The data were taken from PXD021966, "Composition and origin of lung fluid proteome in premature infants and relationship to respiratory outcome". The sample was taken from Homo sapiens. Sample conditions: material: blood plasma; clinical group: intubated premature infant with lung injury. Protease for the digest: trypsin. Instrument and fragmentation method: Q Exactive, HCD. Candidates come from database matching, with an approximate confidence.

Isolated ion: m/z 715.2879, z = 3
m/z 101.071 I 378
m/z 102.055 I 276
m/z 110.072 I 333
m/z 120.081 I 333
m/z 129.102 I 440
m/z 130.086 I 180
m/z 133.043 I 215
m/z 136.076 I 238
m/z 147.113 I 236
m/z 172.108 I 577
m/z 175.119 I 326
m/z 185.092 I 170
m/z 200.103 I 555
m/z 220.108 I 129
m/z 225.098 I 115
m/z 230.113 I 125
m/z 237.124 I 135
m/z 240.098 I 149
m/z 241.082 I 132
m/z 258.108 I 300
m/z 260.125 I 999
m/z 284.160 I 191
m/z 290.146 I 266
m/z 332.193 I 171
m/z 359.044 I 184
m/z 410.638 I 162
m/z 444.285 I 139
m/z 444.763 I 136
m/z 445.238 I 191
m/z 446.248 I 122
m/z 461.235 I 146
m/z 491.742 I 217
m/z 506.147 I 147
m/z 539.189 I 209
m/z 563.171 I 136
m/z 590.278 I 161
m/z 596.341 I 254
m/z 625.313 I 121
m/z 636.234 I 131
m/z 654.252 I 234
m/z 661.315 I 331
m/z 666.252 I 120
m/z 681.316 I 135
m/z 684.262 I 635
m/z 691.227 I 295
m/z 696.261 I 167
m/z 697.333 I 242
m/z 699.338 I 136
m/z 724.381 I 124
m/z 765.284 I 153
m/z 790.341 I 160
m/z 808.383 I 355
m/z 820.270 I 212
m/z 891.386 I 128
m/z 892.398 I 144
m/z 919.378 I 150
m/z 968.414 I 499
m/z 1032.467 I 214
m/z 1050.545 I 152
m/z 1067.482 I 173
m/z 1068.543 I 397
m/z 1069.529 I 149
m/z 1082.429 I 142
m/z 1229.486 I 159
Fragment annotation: 147.113 (y1), 332.193 (y3), 461.235 (y4), 590.278 (y5), 661.315 (y6), 808.383 (y7), 968.414 (y8), 1067.482 (y9), 506.147 (b3), 563.171 (b4), 691.227 (b5), 820.270 (b6), 129.102 (y1-H2O), 130.086 (y1-NH3), 101.071 (imm Q), 102.055 (imm E), 120.081 (imm F), 133.043 (imm C(cam))
Best candidate: [Carbamidomethyl]-C[Carbamidomethyl]C[Carbamidomethyl]QGQEQEVC[Carbamidomethyl]FAEEGQK
ID confidence: 70%
Runners-up: something unlisted 30%